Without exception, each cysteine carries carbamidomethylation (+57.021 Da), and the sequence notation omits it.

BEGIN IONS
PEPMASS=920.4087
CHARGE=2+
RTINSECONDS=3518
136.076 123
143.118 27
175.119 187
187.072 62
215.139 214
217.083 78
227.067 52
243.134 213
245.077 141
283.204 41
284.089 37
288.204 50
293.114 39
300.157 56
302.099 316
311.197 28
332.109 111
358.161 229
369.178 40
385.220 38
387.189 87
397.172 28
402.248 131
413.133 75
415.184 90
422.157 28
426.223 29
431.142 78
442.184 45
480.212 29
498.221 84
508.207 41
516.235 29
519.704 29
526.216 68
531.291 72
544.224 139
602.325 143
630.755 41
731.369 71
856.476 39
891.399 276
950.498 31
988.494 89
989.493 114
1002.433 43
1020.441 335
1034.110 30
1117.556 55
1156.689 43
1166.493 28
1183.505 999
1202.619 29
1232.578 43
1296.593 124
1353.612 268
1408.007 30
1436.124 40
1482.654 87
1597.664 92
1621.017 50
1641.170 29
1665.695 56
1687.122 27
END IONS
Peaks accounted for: 175.119 (y1); 288.204 (y2); 402.248 (y3); 531.291 (y4); 602.325 (y5); 731.369 (y6); 891.399 (y7); 1020.441 (y8); 1183.505 (y9); 1296.593 (y10); 1353.612 (y11); 1482.654 (y12); 243.134 (b2); 358.161 (b3); 544.224 (b5); 1665.695 (b14); 385.220 (y3-NH3); 1002.433 (y8-H2O); 526.216 (b5-H2O); 215.139 (a2); 187.072 (int. EG); 217.083 (int. ED-CO); 227.067 (int. ED-H2O); 245.077 (int. ED); 284.089 (int. DEG-H2O); 293.114 (int. YE); 300.157 (int. EGI); 302.099 (int. DEG); 415.184 (int. DEGI); 431.142 (int. EDEG); 136.076 (imm(Y))
Top hit: LEDEGIYECEAENIR
Estimated confidence: very strong
Alternative assignments: none in contention
Modified residues: only the fixed ones | Monoisotopic mass: 1838.7993 Da | Precursor error: +1.9 ppm | Bonds covered: 13 of 14 | Protein: Contactin-1 (CNTN1, Q12860) | Residues: 302-316 | Residues whose order the peaks leave open: L1-E2

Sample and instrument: The biological material was derived from Homo sapiens. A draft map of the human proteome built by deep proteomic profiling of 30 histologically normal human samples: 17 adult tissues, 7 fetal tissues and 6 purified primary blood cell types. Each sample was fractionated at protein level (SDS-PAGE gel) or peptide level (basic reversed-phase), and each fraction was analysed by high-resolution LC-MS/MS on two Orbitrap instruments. Experimental condition: clinical group: histologically normal; time: adult; material: frontal cortex; extract: SDS-PAGE gel protein fractionation; method: gel fractionation, LTQ Orbitrap Elite; fraction: 02. Tandem mass spectra were obtained by HCD.